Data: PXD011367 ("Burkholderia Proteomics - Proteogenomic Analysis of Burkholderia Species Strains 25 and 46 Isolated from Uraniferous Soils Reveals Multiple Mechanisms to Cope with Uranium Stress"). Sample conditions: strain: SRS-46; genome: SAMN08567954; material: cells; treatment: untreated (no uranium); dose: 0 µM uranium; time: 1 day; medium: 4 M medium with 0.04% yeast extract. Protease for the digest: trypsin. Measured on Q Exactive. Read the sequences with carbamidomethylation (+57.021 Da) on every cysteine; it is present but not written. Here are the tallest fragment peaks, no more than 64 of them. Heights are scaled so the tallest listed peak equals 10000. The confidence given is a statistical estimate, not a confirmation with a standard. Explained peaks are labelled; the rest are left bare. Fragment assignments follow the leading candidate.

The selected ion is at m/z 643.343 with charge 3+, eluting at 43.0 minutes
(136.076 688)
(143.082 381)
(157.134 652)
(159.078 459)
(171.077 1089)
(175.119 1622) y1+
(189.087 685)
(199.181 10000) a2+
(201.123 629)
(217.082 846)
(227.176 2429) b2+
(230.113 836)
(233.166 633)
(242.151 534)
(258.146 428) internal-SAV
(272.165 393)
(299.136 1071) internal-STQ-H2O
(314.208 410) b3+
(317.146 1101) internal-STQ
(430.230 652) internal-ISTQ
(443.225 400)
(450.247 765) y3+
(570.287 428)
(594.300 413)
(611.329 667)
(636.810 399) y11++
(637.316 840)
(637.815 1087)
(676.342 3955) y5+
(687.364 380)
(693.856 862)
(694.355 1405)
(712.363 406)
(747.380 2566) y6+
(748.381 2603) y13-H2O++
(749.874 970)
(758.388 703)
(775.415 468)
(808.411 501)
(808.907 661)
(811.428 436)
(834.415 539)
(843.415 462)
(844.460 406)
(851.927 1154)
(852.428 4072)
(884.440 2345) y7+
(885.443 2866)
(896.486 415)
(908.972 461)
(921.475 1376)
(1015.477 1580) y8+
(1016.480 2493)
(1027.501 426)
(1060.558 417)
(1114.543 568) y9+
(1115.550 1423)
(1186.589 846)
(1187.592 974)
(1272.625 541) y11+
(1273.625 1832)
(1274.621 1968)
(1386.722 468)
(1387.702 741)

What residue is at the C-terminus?
R, arginine.

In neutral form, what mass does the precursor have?
Taking the proton mass 1.00728 off the m/z and then multiplying by 3 gives 1927.007 Da.

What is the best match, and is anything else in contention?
{"LISTQLSAVMHAPEFQR": "high"}

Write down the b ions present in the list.
b2 and b3.

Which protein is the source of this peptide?
EvpB family type VI secretion protein (DM43_6207, A0AA88ZBJ0, Burkholderia cepacia), residues 77 to 93; it is shared, with other genes numbering 2.

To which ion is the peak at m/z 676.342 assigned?
m/z 676.342 is assigned as y5+, that is, the last 5 residues (PEFQR), charge 1+.

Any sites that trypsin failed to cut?
No missed cleavages.